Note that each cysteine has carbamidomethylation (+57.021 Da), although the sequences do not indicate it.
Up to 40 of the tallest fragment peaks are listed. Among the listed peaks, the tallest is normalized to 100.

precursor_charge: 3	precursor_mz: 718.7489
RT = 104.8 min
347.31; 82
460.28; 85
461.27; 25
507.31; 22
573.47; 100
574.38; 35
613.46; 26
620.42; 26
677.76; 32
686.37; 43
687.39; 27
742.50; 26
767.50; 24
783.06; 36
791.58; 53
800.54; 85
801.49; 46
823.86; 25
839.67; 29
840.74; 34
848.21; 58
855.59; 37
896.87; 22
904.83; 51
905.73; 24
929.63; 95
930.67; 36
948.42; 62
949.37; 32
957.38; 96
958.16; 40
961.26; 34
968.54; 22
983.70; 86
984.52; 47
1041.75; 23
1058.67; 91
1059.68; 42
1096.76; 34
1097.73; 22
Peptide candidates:
#1 LKPSLIDSEIEENLLILSK (confidence 99%)
Theoretical neutral mass: 2153.2195 Da; Error: +2.5 ppm; From protein: Ribosome biogenesis GTPase A (mhp294, Q601A8); Species: Mesomycoplasma hyopneumoniae; Measured neutral mass: 2153.225 Da; Order not shown by the fragments: L1-K2, P3-D7, S8-E9, N13-L14, S18-K19
What each peak is: 347.31 = y(3), 460.28 = y(4), 461.27 = y(4) 13C, 573.47 = y(5), 574.38 = y(5) 13C, 613.46 = b(11)++, 677.76 = b(12)++, 767.50 = b(7), 791.58 = b(14)++, 800.54 = y(7), 801.49 = y(7) 13C, 848.21 = b(15)++, 904.83 = b(16)++, 929.63 = y(8), 930.67 = y(8) 13C, 957.38 = y(17)++, 961.26 = b(17)++, 983.70 = b(9), 984.52 = b(9) 13C, 1058.67 = y(9), 1059.68 = y(9) 13C, 1096.76 = b(10), 1097.73 = b(10) 13C

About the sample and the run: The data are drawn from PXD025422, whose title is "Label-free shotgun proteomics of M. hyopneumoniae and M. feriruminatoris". The study's record names Mesomycoplasma hyopneumoniae 232 and Mycoplasma feriruminatoris. Proteins were digested with trypsin. Which instrument and fragmentation? LTQ Orbitrap Velos and CID. Fragment masses are of low resolution, good to about 0.5 m/z.